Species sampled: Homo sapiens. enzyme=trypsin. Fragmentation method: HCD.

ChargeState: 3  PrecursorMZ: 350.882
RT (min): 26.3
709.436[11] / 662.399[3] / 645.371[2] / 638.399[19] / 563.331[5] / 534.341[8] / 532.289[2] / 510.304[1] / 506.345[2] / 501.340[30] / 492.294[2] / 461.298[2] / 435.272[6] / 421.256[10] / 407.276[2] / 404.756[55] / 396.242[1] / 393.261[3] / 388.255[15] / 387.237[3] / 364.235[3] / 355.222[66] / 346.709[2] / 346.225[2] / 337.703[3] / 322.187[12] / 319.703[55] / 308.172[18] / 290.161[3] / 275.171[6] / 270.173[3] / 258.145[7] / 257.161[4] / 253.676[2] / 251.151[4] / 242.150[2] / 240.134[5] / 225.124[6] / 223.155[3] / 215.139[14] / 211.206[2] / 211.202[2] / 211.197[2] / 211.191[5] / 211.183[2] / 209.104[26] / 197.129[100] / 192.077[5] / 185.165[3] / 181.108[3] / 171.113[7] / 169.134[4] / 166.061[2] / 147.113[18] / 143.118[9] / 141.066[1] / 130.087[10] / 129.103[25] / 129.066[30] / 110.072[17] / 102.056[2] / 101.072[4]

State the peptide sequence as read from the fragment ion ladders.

The 3+ precursor at m/z 350.882 corresponds to a neutral mass of 1049.624 Da.

y ladder, read from the C-terminal end, beginning with water plus a proton (19.018):
y1 147.113: +128.095 = K
y2 275.171: +128.058 = Q
y3 388.255: +113.084 = L/I
y4 501.340: +113.085 = L/I
y5 638.399: +137.059 = H
y6 709.436: +71.037 = A
Delta mass, final y ion to intact peptide (MH+): 341.20 = a stretch that the mass alone does not identify

These singly charged ions give only part of the sequence: [gap 341.20]AHLLQK. L = Leu or Ile.

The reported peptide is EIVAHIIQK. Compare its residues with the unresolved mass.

The gap of 341.20 is EIV, calculated 341.195.
Whole peptide: calculated 1049.623 Da, measured 1049.624.

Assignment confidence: 0.99
Ion assignments: imm(Q) at 101.072, a1 at 102.056, imm(H) at 110.072, y1-H2O at 129.103, y1-NH3 at 130.087, int(VA-CO) at 143.118, y1 at 147.113, int(VA) at 171.113, int(AH-CO) at 181.108, int(AH) at 209.104, a2 at 215.139, int(HI-CO) at 223.155, b2-H2O at 225.124, int(IQ) at 242.150, int(HI) at 251.151, y2-H2O at 257.161, y2-NH3 at 258.145, y7^3 at 270.173, y2 at 275.171, int(VAH) at 308.172, y5^2 at 319.703, int(AHI) at 322.187, y6-NH3^2 at 346.709, y6^2 at 355.222, int(HII) at 364.235, y3 at 388.255, y7-NH3^2 at 396.242, y7^2 at 404.756, int(IVAH) at 421.256, int(AHII) at 435.272, y8^2 at 461.298, int(HIIQ) at 492.294, y4 at 501.340, b5-H2O at 532.289, y5 at 638.399, b6-H2O at 645.371, y6 at 709.436